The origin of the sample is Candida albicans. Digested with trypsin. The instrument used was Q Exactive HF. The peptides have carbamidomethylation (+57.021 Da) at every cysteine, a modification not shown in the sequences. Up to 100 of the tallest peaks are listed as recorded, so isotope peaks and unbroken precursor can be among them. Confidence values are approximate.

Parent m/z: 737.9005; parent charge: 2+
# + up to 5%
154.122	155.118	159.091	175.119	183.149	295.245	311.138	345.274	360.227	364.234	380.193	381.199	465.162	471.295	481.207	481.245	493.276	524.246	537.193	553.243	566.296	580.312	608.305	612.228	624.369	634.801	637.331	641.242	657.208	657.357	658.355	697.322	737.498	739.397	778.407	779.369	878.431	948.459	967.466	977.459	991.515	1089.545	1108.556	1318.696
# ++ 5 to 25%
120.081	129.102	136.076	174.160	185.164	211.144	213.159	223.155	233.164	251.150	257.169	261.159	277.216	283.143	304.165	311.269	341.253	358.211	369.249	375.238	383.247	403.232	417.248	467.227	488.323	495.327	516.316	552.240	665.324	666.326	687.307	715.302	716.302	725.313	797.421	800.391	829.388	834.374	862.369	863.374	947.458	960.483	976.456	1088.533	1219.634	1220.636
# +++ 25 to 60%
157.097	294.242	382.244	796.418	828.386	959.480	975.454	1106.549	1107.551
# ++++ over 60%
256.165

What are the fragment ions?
[(382.244, "y3"), (495.327, "y4"), (624.369, "y5"), (796.418, "y7"), (959.480, "y8"), (1106.549, "y9"), (1219.634, "y10"), (1318.696, "y11"), (157.097, "b2"), (256.165, "b3"), (369.249, "b4"), (516.316, "b5"), (364.234, "y3-H2O"), (778.407, "y7-H2O"), (1088.533, "y9-H2O"), (129.102, "a2"), (341.253, "a4"), (488.323, "a5"), (185.164, "int. VI-CO"), (213.159, "int. VI"), (223.155, "int. IH-CO"), (233.164, "int. IF-CO"), (251.150, "int. IH"), (261.159, "int. IF"), (283.143, "int. FY-CO"), (311.138, "int. FY"), (360.227, "int. VIF"), (380.193, "int. EIH"), (465.162, "int. YGDE"), (481.245, "int. IFYG"), (493.276, "int. EIHI"), (120.081, "imm. F"), (136.076, "imm. Y"), (257.169, "b3 13C"), (383.247, "y3 13C"), (797.421, "y7 13C"), (960.483, "y8 13C"), (1089.545, "y9-H2O 13C"), (1107.551, "y9 13C"), (1108.556, "y9 13C2"), (1220.636, "y10 13C")]

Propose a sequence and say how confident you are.
GVVIFYGDEIHIL
P(correct): 99%
Not ruled out: -

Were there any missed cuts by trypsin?
None were missed.